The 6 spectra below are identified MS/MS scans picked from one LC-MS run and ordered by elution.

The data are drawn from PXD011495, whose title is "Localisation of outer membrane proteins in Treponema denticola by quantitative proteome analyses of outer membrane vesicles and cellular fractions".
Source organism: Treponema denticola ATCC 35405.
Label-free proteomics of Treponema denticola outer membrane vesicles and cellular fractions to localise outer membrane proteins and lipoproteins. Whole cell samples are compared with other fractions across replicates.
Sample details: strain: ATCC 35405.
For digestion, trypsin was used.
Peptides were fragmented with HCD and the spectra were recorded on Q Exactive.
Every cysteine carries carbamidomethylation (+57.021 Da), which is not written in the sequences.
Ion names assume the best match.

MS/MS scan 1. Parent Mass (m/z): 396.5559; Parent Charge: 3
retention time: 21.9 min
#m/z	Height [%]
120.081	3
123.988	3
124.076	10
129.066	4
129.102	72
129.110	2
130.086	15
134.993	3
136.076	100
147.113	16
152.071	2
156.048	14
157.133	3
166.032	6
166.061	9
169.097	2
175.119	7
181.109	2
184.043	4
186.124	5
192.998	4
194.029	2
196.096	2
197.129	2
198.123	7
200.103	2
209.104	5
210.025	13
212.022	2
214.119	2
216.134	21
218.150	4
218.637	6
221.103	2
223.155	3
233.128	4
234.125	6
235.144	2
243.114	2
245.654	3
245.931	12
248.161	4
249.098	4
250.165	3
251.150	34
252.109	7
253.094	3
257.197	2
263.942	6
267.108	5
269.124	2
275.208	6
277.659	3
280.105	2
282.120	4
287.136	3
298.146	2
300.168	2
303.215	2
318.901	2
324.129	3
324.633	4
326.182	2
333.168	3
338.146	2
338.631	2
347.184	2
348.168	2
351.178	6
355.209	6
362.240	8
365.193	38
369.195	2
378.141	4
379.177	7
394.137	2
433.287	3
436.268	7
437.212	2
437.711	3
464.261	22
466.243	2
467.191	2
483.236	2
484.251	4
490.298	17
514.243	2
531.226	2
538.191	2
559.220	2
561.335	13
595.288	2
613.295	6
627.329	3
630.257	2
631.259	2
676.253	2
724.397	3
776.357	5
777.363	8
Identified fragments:
m/z 129.066: int. AG
m/z 129.102: y1-H2O
m/z 130.086: y1-NH3
m/z 136.076: imm Y
m/z 147.113: y1
m/z 186.124: int. NV-CO
m/z 198.123: int. SK-H2O
m/z 200.103: int. AGA
m/z 214.119: int. NV
m/z 216.134: int. SK
m/z 223.155: a2
m/z 245.654: y5++
m/z 251.150: b2
m/z 252.109: int. HN
m/z 257.197: y2-H2O
m/z 275.208: y2
m/z 287.136: int. AGAS
m/z 347.184: b3-H2O
m/z 348.168: b3-NH3
m/z 351.178: int. HNV
m/z 362.240: y3
m/z 365.193: b3
m/z 436.268: a4
m/z 464.261: b4
m/z 490.298: y5
m/z 514.243: int. HNVY
m/z 561.335: y6
m/z 627.329: b5
m/z 724.397: y7
First choice: IHNVYAGASKK
ID confidence: firm, 99%
Share of listed intensity explained: 62%
Taxon: Treponema denticola

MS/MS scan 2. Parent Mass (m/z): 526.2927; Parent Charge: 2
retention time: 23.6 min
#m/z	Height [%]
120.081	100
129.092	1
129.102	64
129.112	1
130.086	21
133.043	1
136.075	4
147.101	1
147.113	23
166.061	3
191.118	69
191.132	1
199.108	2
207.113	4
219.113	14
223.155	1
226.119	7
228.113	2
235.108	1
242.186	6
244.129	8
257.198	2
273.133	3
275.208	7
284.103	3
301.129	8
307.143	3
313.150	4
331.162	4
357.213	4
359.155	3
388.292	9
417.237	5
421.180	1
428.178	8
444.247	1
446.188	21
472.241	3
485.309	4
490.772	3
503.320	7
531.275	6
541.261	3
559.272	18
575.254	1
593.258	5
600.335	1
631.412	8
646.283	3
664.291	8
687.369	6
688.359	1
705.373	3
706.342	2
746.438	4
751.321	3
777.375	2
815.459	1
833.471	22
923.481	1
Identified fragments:
m/z 120.081: imm F
m/z 129.102: y1-H2O
m/z 130.086: y1-NH3
m/z 147.113: y1
m/z 191.118: a2
m/z 207.113: int. FS-CO
m/z 219.113: b2
m/z 235.108: int. FS
m/z 242.186: int. LK
m/z 244.129: int. DK
m/z 257.198: y2-H2O
m/z 275.208: y2
m/z 313.150: int. SDK-H2O
m/z 331.162: int. SDK
m/z 357.213: int. KDL
m/z 359.155: int. DKD
m/z 388.292: y3
m/z 417.237: y7++
m/z 446.188: int. SDKD
m/z 472.241: int. DKDL
m/z 485.309: y4-H2O
m/z 490.772: y8++
m/z 503.320: y4
m/z 631.412: y5
m/z 646.283: b6-H2O
m/z 664.291: b6
m/z 746.438: y6
m/z 777.375: b7
m/z 815.459: y7-H2O
m/z 833.471: y7
First choice: AFSDKDLKK
ID confidence: firm, 99%
Share of listed intensity explained: 81%
Taxon: Treponema denticola

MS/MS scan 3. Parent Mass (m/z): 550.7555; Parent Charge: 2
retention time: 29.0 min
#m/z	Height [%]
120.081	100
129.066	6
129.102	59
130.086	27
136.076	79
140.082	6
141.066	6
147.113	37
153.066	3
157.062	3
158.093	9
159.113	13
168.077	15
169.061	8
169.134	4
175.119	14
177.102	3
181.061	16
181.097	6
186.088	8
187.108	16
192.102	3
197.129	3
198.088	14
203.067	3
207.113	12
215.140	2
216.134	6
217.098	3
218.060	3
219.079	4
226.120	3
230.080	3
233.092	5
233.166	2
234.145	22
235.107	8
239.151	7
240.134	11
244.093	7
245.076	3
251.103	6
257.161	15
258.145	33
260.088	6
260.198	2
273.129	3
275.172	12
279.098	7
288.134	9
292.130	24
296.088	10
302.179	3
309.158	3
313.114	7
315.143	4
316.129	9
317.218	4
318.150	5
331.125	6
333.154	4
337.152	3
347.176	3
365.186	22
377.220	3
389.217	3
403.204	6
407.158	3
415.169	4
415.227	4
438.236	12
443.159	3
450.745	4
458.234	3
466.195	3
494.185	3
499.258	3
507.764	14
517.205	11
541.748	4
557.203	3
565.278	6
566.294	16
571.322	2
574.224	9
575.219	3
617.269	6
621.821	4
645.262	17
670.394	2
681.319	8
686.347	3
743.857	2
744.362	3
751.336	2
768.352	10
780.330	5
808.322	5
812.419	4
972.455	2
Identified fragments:
m/z 120.081: imm F
m/z 129.066: int. GA
m/z 129.102: y1-H2O
m/z 130.086: y1-NH3
m/z 136.076: imm Y
m/z 147.113: y1
m/z 158.093: a2
m/z 168.077: b2-H2O
m/z 169.061: b2-NH3
m/z 186.088: b2
m/z 203.067: int. SD
m/z 207.113: int. FS-CO
m/z 217.098: int. FS-H2O
m/z 235.107: int. FS
m/z 244.093: int. DGA
m/z 257.161: y2-H2O
m/z 258.145: y2-NH3
m/z 260.088: int. SDG
m/z 275.172: y2
m/z 292.130: int. YQ
m/z 315.143: b3-H2O
m/z 316.129: b3-NH3
m/z 331.125: int. SDGA
m/z 333.154: b3
m/z 407.158: int. GFSD
m/z 438.236: y3
m/z 517.205: b5-H2O
m/z 541.748: parent-H2O++
m/z 566.294: y5
m/z 574.224: b6-H2O
m/z 645.262: b7-H2O
m/z 681.319: y6
m/z 768.352: y7
m/z 808.322: b8-H2O
First choice: QGFSDGAYQK
ID confidence: firm, 99%
Share of listed intensity explained: 61%
Taxon: Treponema denticola

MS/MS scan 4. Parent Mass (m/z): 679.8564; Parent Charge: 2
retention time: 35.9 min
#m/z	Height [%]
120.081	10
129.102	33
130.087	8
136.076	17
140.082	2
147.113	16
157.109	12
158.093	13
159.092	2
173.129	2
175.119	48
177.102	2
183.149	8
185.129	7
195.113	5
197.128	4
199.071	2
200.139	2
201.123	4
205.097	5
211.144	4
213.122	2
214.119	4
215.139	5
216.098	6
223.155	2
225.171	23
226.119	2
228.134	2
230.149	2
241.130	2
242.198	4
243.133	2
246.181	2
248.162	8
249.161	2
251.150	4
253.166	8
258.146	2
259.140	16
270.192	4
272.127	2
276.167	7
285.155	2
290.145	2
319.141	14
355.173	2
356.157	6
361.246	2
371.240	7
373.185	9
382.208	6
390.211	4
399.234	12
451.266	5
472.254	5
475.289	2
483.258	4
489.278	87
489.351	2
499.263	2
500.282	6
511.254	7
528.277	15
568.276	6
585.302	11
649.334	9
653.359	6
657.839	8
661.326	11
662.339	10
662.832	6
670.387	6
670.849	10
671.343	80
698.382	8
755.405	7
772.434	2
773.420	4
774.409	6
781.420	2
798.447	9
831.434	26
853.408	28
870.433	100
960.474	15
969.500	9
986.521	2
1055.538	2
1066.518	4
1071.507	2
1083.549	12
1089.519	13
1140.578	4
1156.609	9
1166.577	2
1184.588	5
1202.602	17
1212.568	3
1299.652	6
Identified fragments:
m/z 157.109: y1-H2O
m/z 158.093: y1-NH3
m/z 175.119: y1
m/z 214.119: int. VN
m/z 215.139: int. LE-CO
m/z 216.098: int. NT
m/z 228.134: int. GIG
m/z 242.198: a2
m/z 243.133: int. LE
m/z 253.166: b2-NH3
m/z 259.140: y2-NH3
m/z 270.192: b2
m/z 276.167: y2
m/z 371.240: a3
m/z 373.185: y3-NH3
m/z 382.208: b3-NH3
m/z 390.211: y3
m/z 399.234: b3
m/z 472.254: y4-NH3
m/z 489.278: y4
m/z 500.282: a4
m/z 511.254: b4-NH3
m/z 528.277: b4
m/z 568.276: b5-NH3
m/z 585.302: b5
m/z 661.326: y6
m/z 670.387: a6
m/z 670.849: parent-H2O++
m/z 671.343: parent-NH3++
m/z 698.382: b6
m/z 755.405: b7
m/z 774.409: y7
m/z 831.434: y8
m/z 853.408: b8-NH3
m/z 870.433: b8
m/z 960.474: y9
m/z 969.500: b9
m/z 1066.518: b10-NH3
m/z 1071.507: y10-H2O
m/z 1083.549: b10
m/z 1089.519: y10
m/z 1166.577: b11-H2O
m/z 1184.588: b11
m/z 1202.602: y11
First choice: RLEEGIGDVNTR
ID confidence: firm, 99%
Share of listed intensity explained: 68%
Taxon: Treponema denticola

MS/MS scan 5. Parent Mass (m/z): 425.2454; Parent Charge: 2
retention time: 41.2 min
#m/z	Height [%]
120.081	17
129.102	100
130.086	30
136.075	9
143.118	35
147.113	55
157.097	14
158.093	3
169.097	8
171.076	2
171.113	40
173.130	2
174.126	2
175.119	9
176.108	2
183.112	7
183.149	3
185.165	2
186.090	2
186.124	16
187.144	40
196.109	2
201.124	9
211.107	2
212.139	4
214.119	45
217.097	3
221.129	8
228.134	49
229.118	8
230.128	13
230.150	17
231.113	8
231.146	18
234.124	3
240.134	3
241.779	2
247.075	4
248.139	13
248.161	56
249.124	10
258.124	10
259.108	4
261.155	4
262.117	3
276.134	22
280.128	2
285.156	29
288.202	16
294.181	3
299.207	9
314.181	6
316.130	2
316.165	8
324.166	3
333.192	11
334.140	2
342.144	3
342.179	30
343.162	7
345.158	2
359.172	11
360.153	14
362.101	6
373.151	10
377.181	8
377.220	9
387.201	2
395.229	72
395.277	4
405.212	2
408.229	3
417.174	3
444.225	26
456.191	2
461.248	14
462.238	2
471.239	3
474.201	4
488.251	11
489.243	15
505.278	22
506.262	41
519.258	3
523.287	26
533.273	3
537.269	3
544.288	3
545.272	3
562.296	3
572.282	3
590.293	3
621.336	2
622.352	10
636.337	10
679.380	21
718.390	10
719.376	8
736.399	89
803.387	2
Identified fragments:
m/z 120.081: imm F
m/z 129.102: y1-H2O
m/z 130.086: y1-NH3
m/z 143.118: a2
m/z 147.113: y1
m/z 157.097: int. GV
m/z 171.113: b2
m/z 214.119: int. GGV
m/z 221.129: int. FT-CO
m/z 228.134: b3
m/z 230.150: y2-H2O
m/z 231.113: int. FT-H2O
m/z 248.139: int. QF-CO
m/z 248.161: y2
m/z 249.124: int. FT
m/z 276.134: int. QF
m/z 285.156: int. GVQ
m/z 342.179: int. GGVQ
m/z 359.172: int. QFT-H2O
m/z 377.181: int. QFT
m/z 377.220: y3-H2O
m/z 395.229: y3
m/z 505.278: y4-H2O
m/z 506.262: y4-NH3
m/z 523.287: y4
m/z 622.352: y5
m/z 679.380: y6
m/z 718.390: y7-H2O
m/z 719.376: y7-NH3
m/z 736.399: y7
First choice: LGGVQFTK
ID confidence: firm, 99%
Share of listed intensity explained: 68%
Taxon: Treponema denticola

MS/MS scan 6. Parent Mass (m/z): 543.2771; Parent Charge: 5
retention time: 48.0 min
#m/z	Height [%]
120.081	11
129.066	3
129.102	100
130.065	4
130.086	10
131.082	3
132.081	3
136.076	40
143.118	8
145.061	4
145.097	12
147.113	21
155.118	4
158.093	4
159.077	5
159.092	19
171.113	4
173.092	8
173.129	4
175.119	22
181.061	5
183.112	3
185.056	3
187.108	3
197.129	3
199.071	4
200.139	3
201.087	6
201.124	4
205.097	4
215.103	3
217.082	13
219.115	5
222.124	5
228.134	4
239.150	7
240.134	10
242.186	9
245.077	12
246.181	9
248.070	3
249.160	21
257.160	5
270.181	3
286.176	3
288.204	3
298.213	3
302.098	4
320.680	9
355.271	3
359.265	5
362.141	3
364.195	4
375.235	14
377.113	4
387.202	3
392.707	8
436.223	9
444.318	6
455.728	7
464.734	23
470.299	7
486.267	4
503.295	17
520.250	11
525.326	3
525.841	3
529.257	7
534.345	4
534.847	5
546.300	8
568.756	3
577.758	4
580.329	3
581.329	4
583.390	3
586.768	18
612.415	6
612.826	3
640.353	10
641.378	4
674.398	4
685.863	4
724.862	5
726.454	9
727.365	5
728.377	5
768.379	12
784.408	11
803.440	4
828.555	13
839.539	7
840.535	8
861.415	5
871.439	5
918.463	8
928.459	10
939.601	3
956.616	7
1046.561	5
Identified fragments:
m/z 158.093: y1-NH3
m/z 175.119: y1
m/z 242.186: b2
m/z 288.204: y2
m/z 302.098: int. DEG
m/z 320.680: y5++
m/z 355.271: b3
m/z 364.195: y6++
m/z 375.235: y3
m/z 392.707: y7++
m/z 436.223: y8++
m/z 455.728: y9-H2O++
m/z 464.734: y9++
m/z 470.299: b4
m/z 486.267: y4-NH3
m/z 503.295: y4
m/z 520.250: y10-H2O++
m/z 529.257: y10++
m/z 577.758: y11-H2O++
m/z 581.329: b5-H2O
m/z 586.768: y11++
m/z 612.826: b11-NH3++
m/z 640.353: y5
m/z 685.863: b12++
m/z 728.377: b6
m/z 784.408: y7
m/z 871.439: y8
m/z 928.459: y9
First choice: IKLDEEKNLSAEAVDEGSGSHQSLR
ID confidence: firm, 99%
Share of listed intensity explained: 30%
Taxon: Treponema denticola